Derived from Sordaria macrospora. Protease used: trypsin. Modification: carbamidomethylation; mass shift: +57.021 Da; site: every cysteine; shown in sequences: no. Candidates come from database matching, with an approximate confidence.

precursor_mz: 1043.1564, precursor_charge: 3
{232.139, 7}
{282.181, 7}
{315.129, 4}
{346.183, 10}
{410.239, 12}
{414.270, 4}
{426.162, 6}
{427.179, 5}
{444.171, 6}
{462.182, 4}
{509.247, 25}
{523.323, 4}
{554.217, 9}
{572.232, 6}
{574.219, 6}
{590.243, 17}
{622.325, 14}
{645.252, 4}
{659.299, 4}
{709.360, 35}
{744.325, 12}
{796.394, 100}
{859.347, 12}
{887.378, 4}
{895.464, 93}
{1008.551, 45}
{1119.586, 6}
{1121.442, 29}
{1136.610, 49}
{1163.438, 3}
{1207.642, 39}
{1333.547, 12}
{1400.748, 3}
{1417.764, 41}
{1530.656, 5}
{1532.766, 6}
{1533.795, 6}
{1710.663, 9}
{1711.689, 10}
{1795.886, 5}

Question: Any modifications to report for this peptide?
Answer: Yes, the peptide bears oxidation on M11.

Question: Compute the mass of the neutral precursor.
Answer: 3126.447 Da; that is (m/z − 1.00728) times 3.

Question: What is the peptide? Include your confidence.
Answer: GSSTEQPEAEM[+15.9949]AVDFDPLAQLVSSLYNGR [99%]

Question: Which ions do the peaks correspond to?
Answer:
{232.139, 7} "y2"
{282.181, 7} "PLA internal"
{315.129, 4} "b4-H2O"
{346.183, 10} "y3"
{410.239, 12} "PLAQ internal"
{414.270, 4} "unknown"
{426.162, 6} "unknown"
{427.179, 5} "PEAE internal"
{444.171, 6} "b5-H2O"
{462.182, 4} "b5"
{509.247, 25} "y4"
{523.323, 4} "PLAQL internal"
{554.217, 9} "unknown"
{572.232, 6} "b6-H2O"
{574.219, 6} "PEAEM[+15.9949] internal"
{590.243, 17} "b6"
{622.325, 14} "y5"
{645.252, 4} "PEAEM[+15.9949]A internal"
{659.299, 4} "unknown"
{709.360, 35} "y6"
{744.325, 12} "unknown"
{796.394, 100} "y7"
{859.347, 12} "unknown"
{887.378, 4} "b9"
{895.464, 93} "y8"
{1008.551, 45} "y9"
{1119.586, 6} "y10-NH3"
{1121.442, 29} "unknown"
{1136.610, 49} "y10"
{1163.438, 3} "b11"
{1207.642, 39} "y11"
{1333.547, 12} "b13"
{1400.748, 3} "y13-NH3"
{1417.764, 41} "y13"
{1530.656, 5} "unknown"
{1532.766, 6} "unknown"
{1533.795, 6} "unknown"
{1710.663, 9} "b16"
{1711.689, 10} "unknown"
{1795.886, 5} "unknown"

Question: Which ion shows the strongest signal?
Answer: The peak at m/z 796.394 is assigned to y7, which represents the last 7 residues (SSLYNGR), charge 1+.

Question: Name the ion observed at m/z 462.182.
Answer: The ion b5 accounts for m/z 462.182: the first 5 residues (GSSTE), charge 1+.